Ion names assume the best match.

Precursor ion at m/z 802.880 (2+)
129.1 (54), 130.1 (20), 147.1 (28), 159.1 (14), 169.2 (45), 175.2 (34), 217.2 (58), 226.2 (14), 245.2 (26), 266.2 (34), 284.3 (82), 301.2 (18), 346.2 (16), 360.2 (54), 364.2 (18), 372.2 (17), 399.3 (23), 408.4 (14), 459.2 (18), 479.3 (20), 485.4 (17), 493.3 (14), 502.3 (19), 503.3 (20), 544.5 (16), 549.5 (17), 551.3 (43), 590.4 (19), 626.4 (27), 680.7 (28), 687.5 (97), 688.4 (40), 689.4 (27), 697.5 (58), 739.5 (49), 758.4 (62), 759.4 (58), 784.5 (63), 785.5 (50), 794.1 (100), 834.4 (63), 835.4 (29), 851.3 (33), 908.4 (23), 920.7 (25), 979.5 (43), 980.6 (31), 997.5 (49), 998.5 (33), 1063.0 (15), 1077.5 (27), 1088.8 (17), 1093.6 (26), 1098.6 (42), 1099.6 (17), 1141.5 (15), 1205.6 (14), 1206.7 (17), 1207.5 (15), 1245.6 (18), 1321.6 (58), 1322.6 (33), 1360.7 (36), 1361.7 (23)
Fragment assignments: [(147.1, "y(1)"), (284.3, "y(2)"), (399.3, "y(3)"), (626.4, "y(5)"), (697.5, "y(6)"), (834.4, "y(7)"), (997.5, "y(8)"), (1098.6, "y(9)"), (1245.6, "y(10)"), (1360.7, "y(11)"), (245.2, "b(2)"), (360.2, "b(3)"), (908.4, "b(7)"), (979.5, "b(8)"), (1093.6, "b(9)"), (1206.7, "b(10)"), (1321.6, "b(11)"), (129.1, "y(1)-18"), (266.2, "y(2)-18"), (590.4, "b(5)-18"), (217.2, "a(2)"), (479.3, "a(4)"), (794.1, "parent-18^2"), (835.4, "y(7) 13C"), (980.6, "b(8) 13C"), (998.5, "y(8) 13C"), (1099.6, "y(9) 13C"), (1207.5, "b(10) 13C"), (1322.6, "b(11) 13C"), (1361.7, "y(11) 13C")]
Match: LMDFTYHANIDHK
Estimated probability: 0.99
Modifications: none
Molecular formula: C72H105N19O21S
Cleavages seen: 11 of 12
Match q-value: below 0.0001
From protein: Zinc finger CCCH domain-containing protein 7A (ZC3H7A, Q8IWR0)
Location: 457-469
Species: Homo sapiens
Precursor neutral mass: 1603.745 Da
Residues whose order the peaks leave open: L1-M2

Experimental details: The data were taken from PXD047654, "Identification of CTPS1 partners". Taxon: Homo sapiens. Sample details: strain: HEK293T; material: cells; extract: GFP-Trap immunoprecipitate, on-bead tryptic digest. Peptides were produced with trypsin as the protease. Instrument: Orbitrap Fusion (fragmentation by HCD). The fragment scans are low resolution (about ±0.5 m/z).